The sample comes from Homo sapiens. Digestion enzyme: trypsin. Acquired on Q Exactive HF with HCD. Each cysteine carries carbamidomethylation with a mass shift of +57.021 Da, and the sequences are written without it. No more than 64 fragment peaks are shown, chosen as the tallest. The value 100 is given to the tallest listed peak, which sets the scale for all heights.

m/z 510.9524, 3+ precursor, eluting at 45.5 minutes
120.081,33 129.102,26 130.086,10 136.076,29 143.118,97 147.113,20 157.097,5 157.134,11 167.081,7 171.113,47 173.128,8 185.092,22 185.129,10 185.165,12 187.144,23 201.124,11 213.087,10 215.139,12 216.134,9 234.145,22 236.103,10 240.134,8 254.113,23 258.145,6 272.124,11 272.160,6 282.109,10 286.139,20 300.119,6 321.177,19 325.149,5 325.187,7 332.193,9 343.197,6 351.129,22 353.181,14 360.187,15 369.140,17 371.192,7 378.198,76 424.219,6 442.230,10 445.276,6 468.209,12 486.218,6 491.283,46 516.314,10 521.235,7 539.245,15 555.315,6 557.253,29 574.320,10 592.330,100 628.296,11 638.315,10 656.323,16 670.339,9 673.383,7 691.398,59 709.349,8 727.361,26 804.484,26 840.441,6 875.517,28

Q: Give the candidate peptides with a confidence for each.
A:
1. AVDPSSVALVTLGSSK (near certain, 99%)

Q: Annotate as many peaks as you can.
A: 129.102 y1-H2O, 130.086 y1-NH3, 143.118 a2, 147.113 y1, 157.097 internal-PS-CO, 157.134 internal-AL-CO, 167.081 internal-PS-H2O, 171.113 b2, 173.128 internal-VT-CO, 185.092 internal-PS, 185.129 internal-AL, 187.144 internal-TL-CO, 201.124 internal-VT, 213.087 internal-DP, 215.139 internal-TL, 216.134 y2-H2O, 234.145 y2, 254.113 internal-PSS-H2O, 258.145 a3, 272.124 internal-PSS, 272.160 internal-TLG, 282.109 internal-DPS-H2O, 286.139 b3, 300.119 internal-DPS, 321.177 y3, 360.187 y4-H2O, 371.192 internal-PSSV, 378.198 y4, 442.230 internal-PSSVA, 491.283 y5, 539.245 b6-H2O, 555.315 internal-PSSVAL, 557.253 b6, 574.320 y6-H2O, 592.330 y6, 638.315 b7-H2O, 656.323 b7, 673.383 y7-H2O, 691.398 y7, 709.349 b8-H2O, 727.361 b8, 804.484 y8, 840.441 b9, 875.517 y9

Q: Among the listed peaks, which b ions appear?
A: b2, b3, b6, b7, b8 and b9.

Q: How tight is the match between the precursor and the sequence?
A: Error +3.4 ppm vs. calculated m/z 510.9506.

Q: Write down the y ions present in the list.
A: y1, y2, y3, y4, y5, y6, y7, y8 and y9.

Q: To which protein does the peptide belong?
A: Nuclear pore membrane glycoprotein 210 (NUP210, Q8TEM1), residues 645 to 660.